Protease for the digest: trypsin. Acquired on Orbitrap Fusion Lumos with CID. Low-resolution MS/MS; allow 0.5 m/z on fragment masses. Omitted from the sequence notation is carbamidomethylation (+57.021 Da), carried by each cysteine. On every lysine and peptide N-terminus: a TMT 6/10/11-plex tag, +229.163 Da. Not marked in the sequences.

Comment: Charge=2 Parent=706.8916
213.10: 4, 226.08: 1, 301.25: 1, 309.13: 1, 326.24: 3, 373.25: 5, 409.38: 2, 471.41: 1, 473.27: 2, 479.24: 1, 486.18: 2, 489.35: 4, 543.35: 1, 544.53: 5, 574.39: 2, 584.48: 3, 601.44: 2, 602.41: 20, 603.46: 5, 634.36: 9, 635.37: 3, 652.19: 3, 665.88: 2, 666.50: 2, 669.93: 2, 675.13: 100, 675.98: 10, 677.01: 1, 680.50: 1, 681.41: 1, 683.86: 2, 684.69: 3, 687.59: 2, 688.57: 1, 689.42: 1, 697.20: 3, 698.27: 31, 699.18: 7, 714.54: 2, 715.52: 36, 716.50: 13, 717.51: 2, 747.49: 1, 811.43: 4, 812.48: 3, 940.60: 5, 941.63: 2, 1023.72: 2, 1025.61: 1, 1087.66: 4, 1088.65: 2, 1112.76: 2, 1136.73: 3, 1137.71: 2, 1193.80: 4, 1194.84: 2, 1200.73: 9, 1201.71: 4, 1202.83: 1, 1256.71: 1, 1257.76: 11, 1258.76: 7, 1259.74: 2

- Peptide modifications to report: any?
  Yes. To be listed: oxidation on M8.

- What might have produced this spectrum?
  {"ASTILPQM[Oxidation]IGH": "99%"}

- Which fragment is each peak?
    213.10 y2
  326.24 y3
  473.27 y4
  489.35 b3
  574.39 a4
  584.48 b4-18
  602.41 b4
  603.46 b4 isotope
  715.52 b5
  716.50 b5 isotope
  811.43 y7
  940.60 b7
  941.63 b7 isotope
  1087.66 b8
  1088.65 b8 isotope
  1200.73 b9
  1201.71 b9 isotope
  1257.76 b10
  1258.76 b10 isotope

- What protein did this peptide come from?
  Small ribosomal subunit protein uS19 (rpsS, Q31L11), residues 37 to 47.

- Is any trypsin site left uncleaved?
  None present.

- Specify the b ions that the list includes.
  b3, b4, b5, b7, b8, b9 and b10.